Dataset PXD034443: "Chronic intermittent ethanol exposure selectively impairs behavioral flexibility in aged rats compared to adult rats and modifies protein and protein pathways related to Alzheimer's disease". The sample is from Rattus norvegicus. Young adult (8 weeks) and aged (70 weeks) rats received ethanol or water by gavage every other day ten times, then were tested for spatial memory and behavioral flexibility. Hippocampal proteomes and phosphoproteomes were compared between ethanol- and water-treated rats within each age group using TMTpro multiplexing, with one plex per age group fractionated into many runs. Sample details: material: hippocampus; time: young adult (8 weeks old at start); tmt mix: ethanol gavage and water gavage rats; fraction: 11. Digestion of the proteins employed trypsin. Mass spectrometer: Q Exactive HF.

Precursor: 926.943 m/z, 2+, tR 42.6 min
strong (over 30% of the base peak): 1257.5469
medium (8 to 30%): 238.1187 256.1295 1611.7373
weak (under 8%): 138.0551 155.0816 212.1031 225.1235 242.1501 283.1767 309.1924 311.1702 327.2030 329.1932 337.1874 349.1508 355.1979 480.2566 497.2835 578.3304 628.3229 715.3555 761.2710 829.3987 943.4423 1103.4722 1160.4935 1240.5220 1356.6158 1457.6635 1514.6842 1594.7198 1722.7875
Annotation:
y3	329.1932
y5	497.2835
y6	628.3229
y7	715.3555
y8	829.3987
y9	943.4423
y10	1103.4722
y11	1160.4935
y12	1257.5469
y14	1457.6635
y15	1514.6842
y16	1611.7373
b2	242.1501
b13	1356.6158
y5-NH3	480.2566
y12-NH3	1240.5220
y16-NH3	1594.7198
b2-NH3	225.1235
b6-H2O	578.3304
int(PG)	155.0816
int(PGT-H2O)	238.1187
int(PGT)	256.1295
int(PGTV)	355.1979
Ranked matches:
#1 IQPGTVPGC(cam)NNSMPAGPR (0.99)
Modifications: carbamidomethylation on C9 | Monoisotopic mass: 1851.8720 Da | Backbone bonds with an ion: 12 of 17 | Protein: Phospholipid phosphatase-related protein type 4 (Plppr4, Q7TMB7) | Location: 506-523 | Taxon: Rattus norvegicus | Precursor neutral mass: 1851.871 Da | Residues whose order the peaks leave open: I1-Q2, T5-V6, P14-A15, G16-R18